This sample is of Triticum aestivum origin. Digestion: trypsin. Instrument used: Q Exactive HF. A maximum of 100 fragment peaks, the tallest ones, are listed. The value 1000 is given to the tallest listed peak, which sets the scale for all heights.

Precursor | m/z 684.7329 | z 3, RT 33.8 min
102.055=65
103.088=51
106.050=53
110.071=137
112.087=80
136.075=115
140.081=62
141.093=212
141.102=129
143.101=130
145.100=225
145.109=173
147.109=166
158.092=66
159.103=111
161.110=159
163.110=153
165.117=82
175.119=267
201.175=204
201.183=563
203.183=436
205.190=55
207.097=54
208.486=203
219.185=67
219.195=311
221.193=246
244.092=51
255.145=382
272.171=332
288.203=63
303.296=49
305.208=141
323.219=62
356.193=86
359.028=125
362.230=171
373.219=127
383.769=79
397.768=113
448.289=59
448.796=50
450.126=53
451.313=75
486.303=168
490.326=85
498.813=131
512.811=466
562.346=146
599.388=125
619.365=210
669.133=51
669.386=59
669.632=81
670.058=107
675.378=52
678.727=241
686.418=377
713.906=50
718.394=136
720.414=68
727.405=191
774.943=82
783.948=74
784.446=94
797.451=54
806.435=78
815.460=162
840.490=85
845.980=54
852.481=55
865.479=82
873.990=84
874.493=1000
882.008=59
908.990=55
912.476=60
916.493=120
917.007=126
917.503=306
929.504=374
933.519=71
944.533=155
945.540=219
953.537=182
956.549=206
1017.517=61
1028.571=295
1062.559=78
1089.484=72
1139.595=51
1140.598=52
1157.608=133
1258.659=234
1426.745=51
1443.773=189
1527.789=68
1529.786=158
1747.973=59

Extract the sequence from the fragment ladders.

Given a precursor m/z of 684.7329 and a charge of 3+, the neutral mass equals 2051.177 Da.

y ladder, starting at 19.018 for water plus a proton, read from the C-terminus:
y1 175.119: +156.101 = R
y2 272.171: +97.052 = P
y3 373.219: +101.048 = T
y4 486.303: +113.084 = L/I
y5 599.388: +113.085 = L/I
y6 686.418: +87.030 = S
y7 815.460: +129.042 = E
y8 929.504: +114.044 = N
y9 1028.571: +99.067 = V
y10 1157.608: +129.037 = E
y11 1258.659: +101.051 = T
Whole peptide (MH+) minus the last y ion: 793.53 = tentatively G + K(+304.21), after taking off the terminal +304.21, order unknown

Combined: [gap 793.53]TEVNESLLTPR. These steps give only the mass of each gap. Leu and Ile weigh the same, so both are written L.

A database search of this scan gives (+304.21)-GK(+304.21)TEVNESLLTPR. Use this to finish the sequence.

793.53 = (+304.21)-GK(+304.21) (calculated 793.527)
Total: 2051.184 Da calculated, 2051.177 Da from the precursor.

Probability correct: 99%
Labelled peaks: 512.811: b4++, 255.145: y2-NH3, 686.418: y6, 929.504: y8, 272.171: y2, 1028.571: y9, 175.119: y1, 678.727: parent-H2O+++, 1258.659: y11, 619.365: b6++, 727.405: b8++, 362.230: b1, 486.303: y4, 815.460: y7, 562.346: b5++, 718.394: b8-H2O++, 1157.608: y10, 373.219: y3, 599.388: y5, 397.768: b2++, 784.446: b9++ iso1, 356.193: y3-NH3, 840.490: b10++, 774.943: b9-H2O++, 112.087: imm(R-NH3), 783.948: b9++, 158.092: y1-NH3, 102.055: imm(E), 912.476: y8-NH3, 448.289: b3++, 882.008: b11-H2O++, 669.386: y6-NH3, 797.451: y7-H2O, 845.980: y12++, 675.378: b7-NH3++, 1140.598: y10-NH3, 1139.595: y10-H2O